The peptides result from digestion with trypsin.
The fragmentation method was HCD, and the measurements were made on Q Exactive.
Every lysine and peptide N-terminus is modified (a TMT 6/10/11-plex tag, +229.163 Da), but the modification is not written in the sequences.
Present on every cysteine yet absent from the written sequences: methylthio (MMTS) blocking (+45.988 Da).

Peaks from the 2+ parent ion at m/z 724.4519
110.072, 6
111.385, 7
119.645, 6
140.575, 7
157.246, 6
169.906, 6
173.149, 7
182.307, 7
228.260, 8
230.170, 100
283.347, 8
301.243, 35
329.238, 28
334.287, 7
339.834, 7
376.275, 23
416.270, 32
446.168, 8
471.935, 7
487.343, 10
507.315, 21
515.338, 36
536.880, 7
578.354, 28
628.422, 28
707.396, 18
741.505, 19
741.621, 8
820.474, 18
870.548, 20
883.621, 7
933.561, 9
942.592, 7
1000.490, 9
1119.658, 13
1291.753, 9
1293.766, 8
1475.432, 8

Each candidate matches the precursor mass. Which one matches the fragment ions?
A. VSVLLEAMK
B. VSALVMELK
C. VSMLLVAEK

A = VSVLLEAMK.

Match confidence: very strong
Peaks accounted for:
230.170	cleaved tag
301.243	a1
329.238	b1
376.275	y1
416.270	b2
487.343	a3
507.315	y2
515.338	b3
578.354	y3
628.422	b4
707.396	y4
741.505	b5
820.474	y5
870.548	b6
933.561	y6
1119.658	y8